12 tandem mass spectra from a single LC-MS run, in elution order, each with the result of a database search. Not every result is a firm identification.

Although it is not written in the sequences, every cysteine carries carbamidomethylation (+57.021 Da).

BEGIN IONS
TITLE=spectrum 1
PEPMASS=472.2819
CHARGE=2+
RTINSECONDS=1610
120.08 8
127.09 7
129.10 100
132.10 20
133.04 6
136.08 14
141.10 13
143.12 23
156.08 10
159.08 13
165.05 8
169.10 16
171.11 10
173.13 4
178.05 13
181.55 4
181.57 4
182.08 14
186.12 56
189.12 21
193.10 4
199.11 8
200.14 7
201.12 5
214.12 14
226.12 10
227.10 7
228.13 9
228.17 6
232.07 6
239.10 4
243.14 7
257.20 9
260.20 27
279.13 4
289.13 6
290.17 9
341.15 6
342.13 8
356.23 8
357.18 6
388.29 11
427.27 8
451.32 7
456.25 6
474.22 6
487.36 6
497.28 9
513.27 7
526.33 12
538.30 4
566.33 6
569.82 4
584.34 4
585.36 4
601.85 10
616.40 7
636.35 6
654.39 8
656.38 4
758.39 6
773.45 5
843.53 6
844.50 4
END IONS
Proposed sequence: VAKGAVQTGL
Chance of being right: 0.99
Close rivals: n/a
Modified residues: none; Chemical formula: C41H74N12O13; Calculated mass: 942.5498 Da; Share of listed intensity explained: 18%; Bonds covered: 7 of 9; Neutral mass: 942.549 Da
Fragment matches: y1+ (132.10), y2+ (189.12), y3+ (290.17), y8+ (773.45), b2+ (171.11), b4+ (356.23), b5+ (427.27), b6+ (526.33), b7+ (654.39), a2+ (143.12)

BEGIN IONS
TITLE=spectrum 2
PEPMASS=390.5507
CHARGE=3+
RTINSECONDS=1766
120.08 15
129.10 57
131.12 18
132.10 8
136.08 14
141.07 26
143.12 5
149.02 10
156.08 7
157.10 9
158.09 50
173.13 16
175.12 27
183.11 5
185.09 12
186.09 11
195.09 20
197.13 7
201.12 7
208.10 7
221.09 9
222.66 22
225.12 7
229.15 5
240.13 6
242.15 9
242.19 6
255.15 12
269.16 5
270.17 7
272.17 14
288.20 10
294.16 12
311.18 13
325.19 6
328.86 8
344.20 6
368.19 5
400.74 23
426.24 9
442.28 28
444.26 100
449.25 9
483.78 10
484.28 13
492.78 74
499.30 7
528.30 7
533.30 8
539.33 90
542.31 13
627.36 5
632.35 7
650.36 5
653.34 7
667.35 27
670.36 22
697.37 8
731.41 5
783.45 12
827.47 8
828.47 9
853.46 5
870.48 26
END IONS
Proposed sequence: NAPSLQDRLR
Chance of being right: 0.99
Close rivals: n/a
Modified residues: none; Chemical formula: C48H84N18O16; Calculated mass: 1168.6313 Da; Share of listed intensity explained: 50%; Bonds covered: 8 of 9; Neutral mass: 1168.630 Da
Fragment matches: y1+ (175.12), y2+ (288.20), y3++ (222.66), y5++ (344.20), y6++ (400.74), y7++ (444.26), y8++ (492.78), y8+++ (328.86), y9++ (528.30), b2+ (186.09), y4-NH3+ (542.31), y5-NH3+ (670.36), y6-NH3+ (783.45), y7-NH3+ (870.48), y8-H2O++ (483.78), y8-NH3++ (484.28), a2+ (158.09), a3+ (255.15), PS-CO internal (157.10), SL-CO internal (173.13), SL-H2O internal (183.11), PS internal (185.09), SL internal (201.12), LQ internal (242.15), PSLQDR internal (697.37)

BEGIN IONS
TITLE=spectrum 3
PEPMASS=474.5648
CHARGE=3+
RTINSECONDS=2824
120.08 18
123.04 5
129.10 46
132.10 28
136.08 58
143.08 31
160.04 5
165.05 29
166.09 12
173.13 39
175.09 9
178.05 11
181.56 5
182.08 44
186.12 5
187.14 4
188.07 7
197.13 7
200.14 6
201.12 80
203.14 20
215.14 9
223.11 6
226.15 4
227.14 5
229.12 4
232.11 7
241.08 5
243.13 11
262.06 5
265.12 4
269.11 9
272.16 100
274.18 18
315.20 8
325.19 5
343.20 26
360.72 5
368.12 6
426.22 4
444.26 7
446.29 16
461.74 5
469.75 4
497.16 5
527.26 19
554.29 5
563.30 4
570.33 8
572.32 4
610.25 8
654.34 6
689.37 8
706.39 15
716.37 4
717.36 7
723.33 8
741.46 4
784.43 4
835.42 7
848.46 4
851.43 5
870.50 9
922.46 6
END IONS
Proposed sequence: MAKILEHDDVSY via the M+1 peak
Chance of being right: 0.90
Close rivals: n/a
Modified residues: none; Chemical formula: C62H97N15O21S; Calculated mass: 1419.6704 Da; Share of listed intensity explained: 17%; Bonds covered: 5 of 11; Neutral mass: 1420.673 Da (M+1 peak)
Fragment matches: y1+ (182.08), y2+ (269.11), b4+ (444.26), b8++ (469.75), b9++ (527.26), a2+ (175.09), immonium Y (136.08)

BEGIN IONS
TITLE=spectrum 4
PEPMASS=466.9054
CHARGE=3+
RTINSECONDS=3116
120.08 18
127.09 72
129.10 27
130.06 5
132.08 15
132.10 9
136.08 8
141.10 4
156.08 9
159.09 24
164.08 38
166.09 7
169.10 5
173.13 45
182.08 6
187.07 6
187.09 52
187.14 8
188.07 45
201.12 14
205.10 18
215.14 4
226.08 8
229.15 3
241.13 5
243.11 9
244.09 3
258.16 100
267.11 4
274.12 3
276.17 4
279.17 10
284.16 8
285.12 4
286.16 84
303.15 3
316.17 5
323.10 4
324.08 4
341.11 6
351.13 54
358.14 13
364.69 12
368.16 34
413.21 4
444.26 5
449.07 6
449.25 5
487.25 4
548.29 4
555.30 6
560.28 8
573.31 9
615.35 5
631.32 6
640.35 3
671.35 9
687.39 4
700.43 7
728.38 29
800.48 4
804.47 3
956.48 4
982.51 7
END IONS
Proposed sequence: SLNQDIPAFKEH
Chance of being right: 0.99
Close rivals: n/a
Modified residues: none; Chemical formula: C62H95N17O20; Calculated mass: 1397.6939 Da; Share of listed intensity explained: 17%; Bonds covered: 8 of 11; Neutral mass: 1397.694 Da
Fragment matches: y1+ (156.08), y2+ (285.12), y3+ (413.21), y4+ (560.28), y5+ (631.32), y5++ (316.17), y6+ (728.38), y6++ (364.69), y8+ (956.48), b2+ (201.12), y2-H2O+ (267.11), a2+ (173.13), immonium F (120.08)

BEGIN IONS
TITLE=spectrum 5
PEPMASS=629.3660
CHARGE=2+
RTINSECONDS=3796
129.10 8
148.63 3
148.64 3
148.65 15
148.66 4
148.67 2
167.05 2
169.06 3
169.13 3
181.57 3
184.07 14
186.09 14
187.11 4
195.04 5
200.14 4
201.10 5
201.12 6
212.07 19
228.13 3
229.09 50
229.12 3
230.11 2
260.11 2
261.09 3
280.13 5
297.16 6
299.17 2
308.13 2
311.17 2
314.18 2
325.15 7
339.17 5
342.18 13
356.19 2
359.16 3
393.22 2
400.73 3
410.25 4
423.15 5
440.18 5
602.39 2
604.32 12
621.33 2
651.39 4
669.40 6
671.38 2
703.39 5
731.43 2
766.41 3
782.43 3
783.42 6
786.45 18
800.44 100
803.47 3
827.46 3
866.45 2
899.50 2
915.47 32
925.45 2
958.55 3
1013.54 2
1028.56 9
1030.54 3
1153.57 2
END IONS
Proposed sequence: ANLGVAEKTQLL via the M+1 peak
Chance of being right: 0.85
Close rivals: n/a
Modified residues: none; Chemical formula: C55H97N15O18; Calculated mass: 1255.7136 Da; Share of listed intensity explained: 9%; Bonds covered: 6 of 11; Neutral mass: 1256.717 Da (M+1 peak)
Fragment matches: y5+ (602.39), y6+ (731.43), y9+ (958.55), b2+ (186.09), b3+ (299.17), b4+ (356.19), b8+ (783.42), y7-NH3++ (393.22), b2-NH3+ (169.06), b4-NH3+ (339.17), b8-NH3+ (766.41)

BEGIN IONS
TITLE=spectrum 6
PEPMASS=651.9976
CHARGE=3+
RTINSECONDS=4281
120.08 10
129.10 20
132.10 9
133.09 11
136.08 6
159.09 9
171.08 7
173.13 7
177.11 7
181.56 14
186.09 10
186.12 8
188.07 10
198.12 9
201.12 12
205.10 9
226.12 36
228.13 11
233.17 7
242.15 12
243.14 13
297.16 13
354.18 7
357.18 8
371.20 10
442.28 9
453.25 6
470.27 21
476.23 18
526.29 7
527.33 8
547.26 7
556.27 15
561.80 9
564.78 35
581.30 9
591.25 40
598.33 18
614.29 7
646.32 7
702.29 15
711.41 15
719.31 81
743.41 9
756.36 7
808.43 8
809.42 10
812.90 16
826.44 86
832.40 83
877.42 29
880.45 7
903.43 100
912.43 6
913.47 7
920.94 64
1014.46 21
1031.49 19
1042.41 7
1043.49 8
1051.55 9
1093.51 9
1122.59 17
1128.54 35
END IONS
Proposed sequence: GKGQVQLDPQALQDRDW
Chance of being right: 0.98
Close rivals: n/a
Modified residues: none; Chemical formula: C84H132N26O28; Calculated mass: 1952.9704 Da; Share of listed intensity explained: 71%; Bonds covered: 13 of 16; Neutral mass: 1952.971 Da
Fragment matches: y1+ (205.10), y3+ (476.23), y4+ (591.25), y5+ (719.31), y6+ (832.40), y7+ (903.43), y8+ (1031.49), y9+ (1128.54), y9++ (564.78), b2+ (186.12), b4+ (371.20), b5+ (470.27), b6+ (598.33), b7+ (711.41), b8+ (826.44), b10+ (1051.55), b11+ (1122.59), b11++ (561.80), y5-NH3+ (702.29), y8-NH3+ (1014.46), y9-NH3++ (556.27), b3-NH3+ (226.12), b4-NH3+ (354.18), b5-NH3+ (453.25), b6-NH3+ (581.30), b8-H2O+ (808.43), b8-NH3+ (809.42), a5+ (442.28), p-NH3+++ (646.32), GQ internal (186.09), QV internal (228.13), QL internal (242.15), PQA internal (297.16), QLD internal (357.18), immonium W (159.09)

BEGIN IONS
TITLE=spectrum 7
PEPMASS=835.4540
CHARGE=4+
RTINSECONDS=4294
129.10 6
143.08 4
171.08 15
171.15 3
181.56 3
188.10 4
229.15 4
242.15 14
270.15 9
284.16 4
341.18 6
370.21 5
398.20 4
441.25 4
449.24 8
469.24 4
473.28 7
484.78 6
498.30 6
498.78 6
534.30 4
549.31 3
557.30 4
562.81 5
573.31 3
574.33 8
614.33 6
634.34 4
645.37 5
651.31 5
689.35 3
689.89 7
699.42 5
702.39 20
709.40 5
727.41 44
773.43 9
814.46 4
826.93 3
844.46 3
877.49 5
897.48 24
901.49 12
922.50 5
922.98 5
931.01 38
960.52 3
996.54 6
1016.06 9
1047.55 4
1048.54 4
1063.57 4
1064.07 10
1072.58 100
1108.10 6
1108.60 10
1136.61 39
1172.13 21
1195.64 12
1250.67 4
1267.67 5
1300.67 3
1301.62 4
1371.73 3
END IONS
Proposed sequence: TGAKGAAGLP[+15.9949]GVAGAP[+15.9949]GLP[+15.9949]GPRGIP[+15.9949]GPVGAAGATGARGL
Chance of being right: 0.35
Close rivals: n/a
Neutral mass: 3337.787 Da
Fragment matches: y5+ (473.28), y6+ (574.33), y7+ (645.37), y8+ (702.39), y9+ (773.43), y10+ (844.46), y11+ (901.49), y13++ (549.31), y15+ (1267.67), y15++ (634.34), y21++ (931.01), y23++ (1016.06), y24++ (1072.58), y25++ (1108.10), y26++ (1136.61), y27++ (1172.13), b7+ (557.30), b8+ (614.33), b9+ (727.41), b11+ (897.48), b11++ (449.24), b12+ (996.54), b12++ (498.78), b13++ (534.30), b14++ (562.81), b15+ (1195.64), b33+++ (922.50), y24-H2O++ (1063.57), y24-NH3++ (1064.07), b4-NH3+ (341.18), b5-NH3+ (398.20), b6-NH3+ (469.24), b9-H2O+ (709.40), a9+ (699.42), AA internal (143.08), P[+15.9949]G internal (171.08), AGL internal (242.15), P[+15.9949]GV internal (270.15), GLP[+15.9949] internal (284.16), y25++ isotope (1108.60)

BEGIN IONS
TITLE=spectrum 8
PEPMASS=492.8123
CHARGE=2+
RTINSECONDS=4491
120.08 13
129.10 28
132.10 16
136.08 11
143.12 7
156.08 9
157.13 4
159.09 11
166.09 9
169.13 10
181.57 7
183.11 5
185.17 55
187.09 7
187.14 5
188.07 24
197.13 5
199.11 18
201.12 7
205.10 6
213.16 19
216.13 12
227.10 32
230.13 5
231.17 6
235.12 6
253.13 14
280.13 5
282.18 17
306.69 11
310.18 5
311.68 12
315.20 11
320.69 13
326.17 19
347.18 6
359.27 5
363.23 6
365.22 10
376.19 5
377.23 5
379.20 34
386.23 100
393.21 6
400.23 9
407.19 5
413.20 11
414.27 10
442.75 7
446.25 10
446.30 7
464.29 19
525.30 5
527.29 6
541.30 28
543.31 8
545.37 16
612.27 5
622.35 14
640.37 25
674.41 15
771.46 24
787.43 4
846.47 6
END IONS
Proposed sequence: VLPEVSKVL via the M+1 peak
Chance of being right: 0.99
Close rivals: n/a
Modified residues: none; Chemical formula: C46H82N10O13; Calculated mass: 982.6063 Da; Share of listed intensity explained: 44%; Bonds covered: 7 of 8; Neutral mass: 983.610 Da (M+1 peak)
Fragment matches: y1+ (132.10), y2+ (231.17), y3+ (359.27), y4+ (446.30), y5+ (545.37), y6+ (674.41), y7+ (771.46), y7++ (386.23), b2+ (213.16), b7++ (377.23), a2+ (185.17), VSK internal (315.20), PEV internal (326.17), PEVS internal (413.20), VSKV internal (414.27), PEVSK internal (541.30), PEVSKV internal (640.37)

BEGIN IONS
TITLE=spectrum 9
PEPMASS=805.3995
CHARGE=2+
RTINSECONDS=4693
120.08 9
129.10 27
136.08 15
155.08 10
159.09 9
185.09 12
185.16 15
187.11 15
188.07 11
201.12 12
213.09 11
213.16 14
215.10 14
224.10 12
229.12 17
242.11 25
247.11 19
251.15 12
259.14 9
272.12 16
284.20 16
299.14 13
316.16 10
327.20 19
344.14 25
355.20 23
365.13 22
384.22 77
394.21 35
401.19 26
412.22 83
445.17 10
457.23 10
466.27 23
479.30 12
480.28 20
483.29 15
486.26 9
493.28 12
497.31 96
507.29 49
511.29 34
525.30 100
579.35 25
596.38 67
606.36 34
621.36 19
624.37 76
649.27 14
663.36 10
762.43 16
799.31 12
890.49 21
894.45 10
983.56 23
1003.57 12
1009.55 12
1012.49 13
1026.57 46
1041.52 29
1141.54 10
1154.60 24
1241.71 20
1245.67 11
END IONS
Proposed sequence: IHVGQAGVQIGNACW
Chance of being right: 0.90
Close rivals: n/a
Modified residues: only the fixed ones; Chemical formula: C70H108N22O20S; Calculated mass: 1608.7831 Da; Share of listed intensity explained: 7%; Bonds covered: 6 of 14; Neutral mass: 1608.784 Da
Fragment matches: y2+ (365.13), b2+ (251.15), b7+ (663.36), b8+ (762.43), b9+ (890.49), b10+ (1003.57), b13+ (1245.67), immonium W (159.09)

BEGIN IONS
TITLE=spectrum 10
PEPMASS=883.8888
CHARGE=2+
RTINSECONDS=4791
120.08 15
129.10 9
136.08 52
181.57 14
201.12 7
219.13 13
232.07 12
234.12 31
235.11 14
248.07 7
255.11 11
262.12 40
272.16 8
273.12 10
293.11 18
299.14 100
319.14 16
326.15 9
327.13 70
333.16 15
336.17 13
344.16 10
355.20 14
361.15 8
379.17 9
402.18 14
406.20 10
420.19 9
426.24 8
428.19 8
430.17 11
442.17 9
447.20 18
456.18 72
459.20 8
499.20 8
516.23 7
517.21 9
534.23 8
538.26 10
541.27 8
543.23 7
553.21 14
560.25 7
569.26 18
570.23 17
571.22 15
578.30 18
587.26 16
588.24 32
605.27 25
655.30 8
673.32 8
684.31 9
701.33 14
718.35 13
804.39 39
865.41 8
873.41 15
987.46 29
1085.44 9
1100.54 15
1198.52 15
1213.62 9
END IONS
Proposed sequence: YYEILNS[+79.9663]PEKACSL
Chance of being right: 0.99
Close rivals: n/a
Modified residues: phosphorylation on S7; Chemical formula: C75H116N17O28PS; Calculated mass: 1765.7634 Da; Share of listed intensity explained: 56%; Bonds covered: 8 of 13; Neutral mass: 1765.763 Da
Fragment matches: y2+ (219.13), y3+ (379.17), y5+ (578.30), y7+ (804.39), y9+ (1085.44), y9++ (543.23), y10+ (1198.52), b2+ (327.13), b3+ (456.18), b4+ (569.26), y2-H2O+ (201.12), y3-H2O+ (361.15), y8-H3PO4+ (873.41), y9-H3PO4+ (987.46), y10-H3PO4+ (1100.54), y11-H3PO4+ (1213.62), b7-H3PO4+ (865.41), a2+ (299.14), a3+ (428.19), a4+ (541.27), AC internal (232.07), CS internal (248.07), YE internal (293.11), PEK internal (355.20), YEI internal (406.20), PEKA internal (426.24), KACS internal (447.20), immonium Y (136.08)

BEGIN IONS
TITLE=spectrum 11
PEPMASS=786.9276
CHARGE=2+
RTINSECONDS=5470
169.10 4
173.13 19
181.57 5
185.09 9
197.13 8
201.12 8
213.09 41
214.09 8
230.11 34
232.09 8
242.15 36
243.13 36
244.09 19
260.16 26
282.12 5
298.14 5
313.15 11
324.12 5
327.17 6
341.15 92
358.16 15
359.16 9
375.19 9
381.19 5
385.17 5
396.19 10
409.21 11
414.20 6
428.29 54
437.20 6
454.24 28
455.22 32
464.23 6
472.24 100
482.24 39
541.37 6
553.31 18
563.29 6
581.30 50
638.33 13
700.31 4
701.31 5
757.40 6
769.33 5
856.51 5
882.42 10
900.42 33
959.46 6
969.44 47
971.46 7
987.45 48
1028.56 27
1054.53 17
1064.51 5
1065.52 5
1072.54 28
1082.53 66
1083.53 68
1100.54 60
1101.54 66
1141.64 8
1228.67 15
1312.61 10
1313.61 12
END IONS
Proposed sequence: SGSISLGDSVEIPALK
Chance of being right: 0.90
Close rivals: n/a
Modified residues: none; Chemical formula: C68H117N17O25; Calculated mass: 1571.8407 Da; Share of listed intensity explained: 10%; Bonds covered: 7 of 15; Neutral mass: 1571.841 Da
Fragment matches: y4+ (428.29), y5+ (541.37), y8+ (856.51), y10+ (1028.56), y11+ (1141.64), y12+ (1228.67), b3+ (232.09), b4-H2O+ (327.17), b5-H2O+ (414.20)

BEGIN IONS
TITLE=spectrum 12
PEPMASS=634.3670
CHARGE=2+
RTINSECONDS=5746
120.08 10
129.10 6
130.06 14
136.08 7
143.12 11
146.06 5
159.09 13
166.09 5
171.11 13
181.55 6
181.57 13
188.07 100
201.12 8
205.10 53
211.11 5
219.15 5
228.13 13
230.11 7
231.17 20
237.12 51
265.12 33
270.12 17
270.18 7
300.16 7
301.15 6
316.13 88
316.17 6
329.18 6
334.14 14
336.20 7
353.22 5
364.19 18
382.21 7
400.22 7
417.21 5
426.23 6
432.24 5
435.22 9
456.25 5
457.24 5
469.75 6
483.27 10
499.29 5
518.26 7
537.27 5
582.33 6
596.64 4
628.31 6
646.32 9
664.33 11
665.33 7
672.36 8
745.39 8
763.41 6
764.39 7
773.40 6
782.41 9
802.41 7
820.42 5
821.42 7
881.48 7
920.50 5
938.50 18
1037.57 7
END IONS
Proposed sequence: VQLDPQTVGVIV
Chance of being right: 0.90
Close rivals: n/a
Modified residues: none; Chemical formula: C57H98N14O18; Calculated mass: 1266.7184 Da; Share of listed intensity explained: 13%; Bonds covered: 6 of 11; Neutral mass: 1266.719 Da
Fragment matches: y2+ (231.17), b2+ (228.13), b4+ (456.25), b7+ (782.41), b8+ (881.48), b9+ (938.50), b10+ (1037.57), b2-NH3+ (211.11), b6-NH3+ (664.33), b7-H2O+ (764.39), b9-H2O+ (920.50)

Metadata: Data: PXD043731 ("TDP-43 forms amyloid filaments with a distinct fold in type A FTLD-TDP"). This sample is of Homo sapiens origin. The study determines cryo-EM structures of assembled TDP-43 filaments from prefrontal cortex of individuals with type A FTLD-TDP. Mass spectrometry of the sarkosyl-insoluble, pronase-treated filament fraction was used to identify post-translational modifications of assembled TDP-43. The two runs are STAGE-tip fractions of chymotryptic digests; there is no control group. Digestion protease: chymotrypsin. Instrument: Orbitrap Eclipse (fragmentation by HCD).